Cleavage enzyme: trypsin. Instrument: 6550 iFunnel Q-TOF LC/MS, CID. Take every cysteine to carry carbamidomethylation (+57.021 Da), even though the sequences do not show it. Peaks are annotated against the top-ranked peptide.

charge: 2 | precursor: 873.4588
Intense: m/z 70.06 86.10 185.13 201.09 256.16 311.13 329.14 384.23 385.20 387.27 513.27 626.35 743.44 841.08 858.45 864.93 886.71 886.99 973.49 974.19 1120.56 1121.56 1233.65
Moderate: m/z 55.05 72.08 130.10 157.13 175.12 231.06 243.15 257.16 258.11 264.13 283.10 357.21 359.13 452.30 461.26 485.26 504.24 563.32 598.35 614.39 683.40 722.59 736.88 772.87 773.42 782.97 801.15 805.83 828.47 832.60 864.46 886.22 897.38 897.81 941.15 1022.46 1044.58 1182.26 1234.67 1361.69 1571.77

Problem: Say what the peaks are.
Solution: {"72.08": "imm(V)", "86.10": "imm(L/I)", "157.13": "a2", "175.12": "y1", "185.13": "b2", "201.09": "int. AE", "256.16": "b3", "257.16": "y2-NH3", "258.11": "int. EQ", "329.14": "int. AEQ", "357.21": "a4", "385.20": "b4", "387.27": "y3", "513.27": "b5", "598.35": "a6", "614.39": "y5", "626.35": "b6", "736.88": "y12-H2O(2+)", "743.44": "y6", "772.87": "y13-NH3(2+)", "773.42": "b7", "858.45": "y7", "864.46": "precursor-H2O(2+)", "864.93": "precursor-NH3(2+)", "973.49": "y8", "1120.56": "y9", "1121.56": "y9+i", "1233.65": "y10", "1361.69": "y11", "1571.77": "b14"}

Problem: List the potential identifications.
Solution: ALAEQLFDDENLLVR
Estimated probability: 0.99

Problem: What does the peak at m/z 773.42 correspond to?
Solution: m/z 773.42 represents b7, namely the first 7 residues (ALAEQLF), charge 1+.

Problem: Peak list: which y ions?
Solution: y1, y3, y5, y6, y7, y8, y9, y10 and y11.

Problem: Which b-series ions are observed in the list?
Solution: b2, b3, b4, b5, b6, b7 and b14.